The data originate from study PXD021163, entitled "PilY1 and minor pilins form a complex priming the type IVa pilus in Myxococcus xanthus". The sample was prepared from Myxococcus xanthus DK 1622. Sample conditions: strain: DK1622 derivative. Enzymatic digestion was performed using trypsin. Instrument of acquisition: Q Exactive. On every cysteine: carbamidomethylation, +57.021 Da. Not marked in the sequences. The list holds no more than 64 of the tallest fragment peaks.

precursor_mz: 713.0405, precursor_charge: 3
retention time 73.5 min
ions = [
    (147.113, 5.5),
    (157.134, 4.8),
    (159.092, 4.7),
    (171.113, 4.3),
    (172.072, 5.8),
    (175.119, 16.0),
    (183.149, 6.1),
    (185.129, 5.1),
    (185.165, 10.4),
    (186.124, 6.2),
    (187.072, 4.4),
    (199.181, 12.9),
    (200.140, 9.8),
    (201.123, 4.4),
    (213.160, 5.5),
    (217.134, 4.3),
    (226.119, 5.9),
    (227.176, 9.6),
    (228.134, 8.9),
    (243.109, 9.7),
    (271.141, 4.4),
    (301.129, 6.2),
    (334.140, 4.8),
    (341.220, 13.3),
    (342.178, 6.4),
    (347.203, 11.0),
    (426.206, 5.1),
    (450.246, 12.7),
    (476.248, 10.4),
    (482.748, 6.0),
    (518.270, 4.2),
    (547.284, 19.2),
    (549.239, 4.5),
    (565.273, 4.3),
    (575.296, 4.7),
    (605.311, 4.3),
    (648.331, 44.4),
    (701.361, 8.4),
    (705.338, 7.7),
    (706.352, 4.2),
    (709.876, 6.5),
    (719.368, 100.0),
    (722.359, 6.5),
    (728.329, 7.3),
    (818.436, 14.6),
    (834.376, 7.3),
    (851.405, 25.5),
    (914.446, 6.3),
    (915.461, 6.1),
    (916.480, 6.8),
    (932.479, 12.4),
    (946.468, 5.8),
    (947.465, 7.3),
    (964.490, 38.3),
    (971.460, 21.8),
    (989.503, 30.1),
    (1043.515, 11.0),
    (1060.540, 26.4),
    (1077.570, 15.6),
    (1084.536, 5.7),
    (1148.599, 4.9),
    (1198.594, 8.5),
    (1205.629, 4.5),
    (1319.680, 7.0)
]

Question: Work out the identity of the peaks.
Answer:
mz,ion
175.12,y1 +R
347.20,y3 +AT
476.25,y4 +E
547.28,y5 +A
648.33,y6 +T
719.37,y7 +A
818.44,y8 +V
932.48,y9 +N
989.50,y10 +G
1060.54,y11 +A
518.27,b4
575.30,b5 +G
722.36,b6 +F
851.41,b7 +E
426.21,b7 2+
964.49,b8 +L
482.75,b8 2+
1077.57,b9 +I
1148.60,b10 +A
1205.63,b11 +G
1319.68,b12 +N
709.88,b13 2+ +V
701.36,y7-H2O
915.46,y9-NH3
1043.52,y11-NH3
226.12,b2-NH3
705.34,b6-NH3
834.38,b7-NH3
947.47,b8-NH3
157.13,internal-IA-CO
171.11,internal-VA
172.07,internal-GN
185.13,internal-IA
199.18,internal-LI-CO
227.18,internal-LI
243.11,internal-AGN
271.14,internal-GNV
334.14,internal-GFE
342.18,internal-AGNV

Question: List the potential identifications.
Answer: KNFQGFELIAGNVATAEATR (secure, 99%)

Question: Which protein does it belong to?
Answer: Inosine-5'-monophosphate dehydrogenase (guaB, Q1D5W4), residues 264 to 283.

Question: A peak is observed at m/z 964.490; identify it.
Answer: It is b8 at m/z 964.490: the first 8 residues (KNFQGFEL), charge 1+.

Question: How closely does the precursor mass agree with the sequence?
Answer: m/z calculated: 713.0394. Resulting error: +1.5 ppm.